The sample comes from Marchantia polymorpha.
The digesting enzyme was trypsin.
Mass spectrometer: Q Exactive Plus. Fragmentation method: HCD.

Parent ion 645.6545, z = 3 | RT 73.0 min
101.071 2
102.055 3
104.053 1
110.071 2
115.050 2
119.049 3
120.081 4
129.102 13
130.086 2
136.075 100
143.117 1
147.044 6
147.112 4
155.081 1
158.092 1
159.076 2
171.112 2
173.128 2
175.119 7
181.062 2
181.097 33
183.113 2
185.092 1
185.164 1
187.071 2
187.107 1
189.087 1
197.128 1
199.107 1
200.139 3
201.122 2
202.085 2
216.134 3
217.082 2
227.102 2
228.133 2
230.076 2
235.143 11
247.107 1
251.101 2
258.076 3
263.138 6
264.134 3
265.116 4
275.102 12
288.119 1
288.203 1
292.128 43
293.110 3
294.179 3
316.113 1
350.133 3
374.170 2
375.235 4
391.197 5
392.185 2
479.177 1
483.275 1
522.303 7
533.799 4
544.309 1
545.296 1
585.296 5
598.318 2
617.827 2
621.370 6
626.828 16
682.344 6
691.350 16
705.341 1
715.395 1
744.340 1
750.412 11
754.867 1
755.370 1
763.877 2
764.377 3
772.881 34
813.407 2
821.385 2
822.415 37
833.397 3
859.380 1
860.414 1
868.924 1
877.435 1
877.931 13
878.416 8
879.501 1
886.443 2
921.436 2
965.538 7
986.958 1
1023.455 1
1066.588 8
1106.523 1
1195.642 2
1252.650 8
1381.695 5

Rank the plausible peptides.
1. YQVYEGETSKEVFSLR 99%

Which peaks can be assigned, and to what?
136.075 (immonium Y); 292.128 (b2); 822.415 (y14(2+)); 772.881 (y13(2+)); 691.350 (y12(2+)); 626.828 (y11(2+)); 877.931 (y15-NH3(2+)); 275.102 (b2-NH3); 750.412 (y6); 235.143 (int. VY-CO); 1066.588 (y9); 1252.650 (y11); 175.119 (y1); 522.303 (y4); 965.538 (y8); 682.344 (y12-H2O(2+)); 263.138 (int. VY); 621.370 (y5); 391.197 (b3); 1381.695 (y12); 120.081 (immonium F); 375.235 (y3); 533.799 (y9(2+)); 265.116 (int. YE-CO); 102.055 (immonium E); 350.133 (int. YEG); 264.134 (a2); 293.110 (int. YE); 200.139 (int. QV-CO); 764.377 (y13-H2O(2+) iso1); 216.134 (int. SK); 813.407 (y14-H2O(2+)); 183.113 (int. SL-H2O); 886.443 (y15(2+)); 763.877 (y13-H2O(2+)); 173.128 (int. SL-CO); 617.827 (y11-H2O(2+)); 201.122 (int. SL); 374.170 (b3-NH3); 228.133 (int. QV); 159.076 (int. EG-CO); 598.318 (y10(2+)); 187.071 (int. EG); 101.071 (immonium Q); 288.203 (y2); 288.119 (int. GET); 479.177 (int. YEGE); 158.092 (y1-NH3); 189.087 (int. TS); 877.435 (y15-H2O(2+)); 483.275 (y8(2+)); 316.113 (int. EGE)

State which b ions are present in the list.
b2 and b3.

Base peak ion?
Peak at m/z 136.075, assigned immonium Y: the immonium ion of tyrosine.

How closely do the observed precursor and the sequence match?
m/z (calc) = 645.6547; error = -0.3 ppm.